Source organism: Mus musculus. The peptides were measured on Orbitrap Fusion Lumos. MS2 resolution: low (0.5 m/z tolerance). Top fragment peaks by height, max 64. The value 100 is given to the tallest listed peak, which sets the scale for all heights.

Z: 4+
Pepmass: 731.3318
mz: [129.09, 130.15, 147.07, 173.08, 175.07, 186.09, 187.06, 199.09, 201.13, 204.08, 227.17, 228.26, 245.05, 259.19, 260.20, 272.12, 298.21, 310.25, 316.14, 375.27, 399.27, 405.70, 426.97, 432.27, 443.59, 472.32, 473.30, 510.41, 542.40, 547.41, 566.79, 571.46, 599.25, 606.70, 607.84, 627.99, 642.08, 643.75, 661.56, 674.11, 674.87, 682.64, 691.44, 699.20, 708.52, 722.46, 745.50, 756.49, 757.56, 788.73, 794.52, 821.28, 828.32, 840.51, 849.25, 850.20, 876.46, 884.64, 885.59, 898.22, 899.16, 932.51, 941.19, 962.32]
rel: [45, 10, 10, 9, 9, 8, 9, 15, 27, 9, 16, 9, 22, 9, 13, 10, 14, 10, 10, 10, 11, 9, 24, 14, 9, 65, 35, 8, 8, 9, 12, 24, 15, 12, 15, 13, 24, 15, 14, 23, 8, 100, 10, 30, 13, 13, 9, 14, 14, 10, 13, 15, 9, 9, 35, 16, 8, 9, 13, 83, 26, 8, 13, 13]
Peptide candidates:
- EDAEEQTVKPGPEEAMS(+79.97)EEGKVPLSR | firm, 99%
Mods: phosphorylation on S17
Formula: C118H193N32O50PS
Theoretical neutral mass: 2921.3002 Da
Precursor mass error: -0.7 ppm
Protein match: Microtubule-associated protein 1A (Map1a, Q9QYR6)
Organism: Mus musculus
Order not fixed by the main ion series: E1-D2, E4-E18, L24-S25
Annotation:
y1	175.07
y3	375.27
y4	472.32
y5	571.46
y6	699.20
y7	756.49
y8	885.59
b2	245.05
b3	316.14
b2-H2O	227.17
y16++ or y17-H3PO4++	898.22